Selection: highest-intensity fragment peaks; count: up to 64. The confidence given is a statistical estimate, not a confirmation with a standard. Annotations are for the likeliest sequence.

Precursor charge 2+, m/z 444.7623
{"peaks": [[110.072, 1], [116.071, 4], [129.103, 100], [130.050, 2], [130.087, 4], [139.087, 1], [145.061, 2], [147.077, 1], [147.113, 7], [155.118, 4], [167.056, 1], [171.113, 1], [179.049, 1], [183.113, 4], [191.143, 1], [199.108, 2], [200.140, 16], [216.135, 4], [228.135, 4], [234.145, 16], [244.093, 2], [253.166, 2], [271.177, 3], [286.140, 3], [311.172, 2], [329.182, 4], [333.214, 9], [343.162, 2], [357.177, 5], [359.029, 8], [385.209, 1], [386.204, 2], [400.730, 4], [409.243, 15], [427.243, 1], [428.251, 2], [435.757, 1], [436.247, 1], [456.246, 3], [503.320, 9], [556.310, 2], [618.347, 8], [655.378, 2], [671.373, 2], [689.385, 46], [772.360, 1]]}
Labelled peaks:
- y1 +K, 147.113
- y2 +S, 234.145
- y3 +V, 333.214
- y5 +GI, 503.320
- y6 +D, 618.347
- y7 +A, 689.385
- y8^2 +K, 409.243
- b2 +AK, 200.140
- b3 +A, 271.177
- b4 +D, 386.204
- b6 +GI, 556.310
- b7 +V, 655.378
- y1-H2O, 129.103
- y1-NH3, 130.087
- y2-H2O, 216.135
- y7-H2O, 671.373
- y8-NH3^2, 400.730
- b2-NH3, 183.113
- b3-H2O, 253.166
- prec-H2O^2, 435.757
- prec-NH3^2, 436.247
- GI internal, 171.113
- ADG internal, 244.093
- DGI internal, 286.140
- ADGI internal, 357.177
- DGIV internal, 385.209
Peptide: AKADGIVSK
ID confidence: near certain, 99%
Could also be: n/a
Modified residues: none | Explained intensity: 85% | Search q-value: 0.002 | Measured neutral mass: 887.510 Da

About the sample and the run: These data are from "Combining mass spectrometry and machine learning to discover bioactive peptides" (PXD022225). Source organism: Mus musculus. Conditions of this sample: material: liver; strain: C57BL/KS; genotype: Lepr db/+; health: lean control; time: age 15 weeks. Protease treatment was omitted before the peptides were measured. Peptides were fragmented with HCD.